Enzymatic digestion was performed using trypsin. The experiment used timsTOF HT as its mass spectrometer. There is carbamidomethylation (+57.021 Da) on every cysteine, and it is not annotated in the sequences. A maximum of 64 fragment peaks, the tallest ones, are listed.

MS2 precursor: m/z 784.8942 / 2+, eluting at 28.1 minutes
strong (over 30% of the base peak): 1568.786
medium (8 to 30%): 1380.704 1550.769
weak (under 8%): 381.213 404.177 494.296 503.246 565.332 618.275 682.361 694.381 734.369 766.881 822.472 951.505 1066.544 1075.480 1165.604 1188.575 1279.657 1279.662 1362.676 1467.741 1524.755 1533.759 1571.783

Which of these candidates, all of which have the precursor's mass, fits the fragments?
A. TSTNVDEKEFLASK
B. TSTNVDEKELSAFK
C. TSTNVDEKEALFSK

C, that is, TSTNVDEKEALFSK. Match counts for b and y ions: 13 for A, 13 for B and 17 for C.

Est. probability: 99%
Fragment ions:
- 1568.786: parent
- 1380.704: y12
- 1066.544: y9
- 1467.741: y13
- 381.213: y3
- 822.472: y7
- 694.381: y6
- 1362.676: y12-H2O
- 951.505: y8
- 1279.657: y11
- 734.369: y13^2
- 404.177: b4
- 565.332: y5
- 1188.575: b11
- 1165.604: y10
- 1075.480: b10
- 503.246: b5
- 494.296: y4
- 618.275: b6